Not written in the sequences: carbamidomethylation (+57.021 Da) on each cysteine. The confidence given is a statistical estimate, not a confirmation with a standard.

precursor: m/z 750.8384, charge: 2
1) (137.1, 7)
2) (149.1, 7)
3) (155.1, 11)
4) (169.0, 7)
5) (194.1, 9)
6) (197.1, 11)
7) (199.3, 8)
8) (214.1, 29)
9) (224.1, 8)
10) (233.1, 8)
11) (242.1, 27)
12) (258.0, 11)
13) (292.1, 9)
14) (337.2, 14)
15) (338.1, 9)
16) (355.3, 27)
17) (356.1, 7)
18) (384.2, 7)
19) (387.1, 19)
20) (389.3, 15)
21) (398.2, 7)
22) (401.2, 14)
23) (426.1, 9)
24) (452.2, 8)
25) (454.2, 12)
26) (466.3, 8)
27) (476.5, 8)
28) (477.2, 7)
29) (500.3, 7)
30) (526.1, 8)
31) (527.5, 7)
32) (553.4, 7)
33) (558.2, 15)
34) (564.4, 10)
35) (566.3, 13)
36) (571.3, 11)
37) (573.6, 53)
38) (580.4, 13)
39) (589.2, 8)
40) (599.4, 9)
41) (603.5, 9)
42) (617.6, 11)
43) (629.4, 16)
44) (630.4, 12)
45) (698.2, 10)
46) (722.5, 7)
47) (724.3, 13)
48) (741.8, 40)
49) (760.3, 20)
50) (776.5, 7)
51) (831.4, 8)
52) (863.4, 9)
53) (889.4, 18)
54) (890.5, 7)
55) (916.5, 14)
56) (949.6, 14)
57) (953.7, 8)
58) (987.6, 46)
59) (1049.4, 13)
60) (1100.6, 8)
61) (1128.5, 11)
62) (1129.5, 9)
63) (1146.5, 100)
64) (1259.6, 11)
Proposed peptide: QLLPCEMACNEK(+8) (99%)
Modified residues: a heavy SILAC label on K12
Precursor mass error: -2.6 ppm
Share of listed intensity explained: 50%
Bonds covered: 9 of 11
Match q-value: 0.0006
Organism: Homo sapiens
Neutral mass: 1499.662 Da
Residues the ladder does not order: Q1-L2, N10-E11
Assigned peaks:
1) (137.1, 7) y1-H2O
2) (149.1, 7) ?
3) (155.1, 11) y1
4) (169.0, 7) ?
5) (194.1, 9) ?
6) (197.1, 11) ?
7) (199.3, 8) ?
8) (214.1, 29) a2
9) (224.1, 8) b2-H2O
10) (233.1, 8) ?
11) (242.1, 27) b2
12) (258.0, 11) ?
13) (292.1, 9) ?
14) (337.2, 14) b3-H2O
15) (338.1, 9) ?
16) (355.3, 27) b3
17) (356.1, 7) b3 13C
18) (384.2, 7) ?
19) (387.1, 19) ?
20) (389.3, 15) ?
21) (398.2, 7) y3
22) (401.2, 14) ?
23) (426.1, 9) ?
24) (452.2, 8) b4
25) (454.2, 12) ?
26) (466.3, 8) ?
27) (476.5, 8) ?
28) (477.2, 7) ?
29) (500.3, 7) ?
30) (526.1, 8) ?
31) (527.5, 7) ?
32) (553.4, 7) ?
33) (558.2, 15) y4
34) (564.4, 10) ?
35) (566.3, 13) ?
36) (571.3, 11) ?
37) (573.6, 53) y9++
38) (580.4, 13) ?
39) (589.2, 8) ?
40) (599.4, 9) ?
41) (603.5, 9) ?
42) (617.6, 11) ?
43) (629.4, 16) y5
44) (630.4, 12) ?
45) (698.2, 10) ?
46) (722.5, 7) ?
47) (724.3, 13) b6-NH3
48) (741.8, 40) p-H2O++
49) (760.3, 20) y6
50) (776.5, 7) ?
51) (831.4, 8) ?
52) (863.4, 9) ?
53) (889.4, 18) y7
54) (890.5, 7) y7 13C
55) (916.5, 14) ?
56) (949.6, 14) ?
57) (953.7, 8) ?
58) (987.6, 46) ?
59) (1049.4, 13) y8
60) (1100.6, 8) ?
61) (1128.5, 11) ?
62) (1129.5, 9) ?
63) (1146.5, 100) y9
64) (1259.6, 11) y10

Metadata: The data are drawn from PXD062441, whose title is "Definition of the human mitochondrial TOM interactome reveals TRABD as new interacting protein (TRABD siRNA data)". The sample is from Homo sapiens. The sample: strain: HEK293 Flp-In T-REx; material: whole cell lysate; medium: SILAC DMEM high glucose with 10% dialyzed FBS; time: 72 h after siRNA transfection; silac mix: TRABD siRNA versus non-targeting siRNA. Proteins were digested with trypsin. Instrument = Orbitrap Ascend; fragmentation = HCD. Low-resolution MS/MS; allow 0.5 m/z on fragment masses.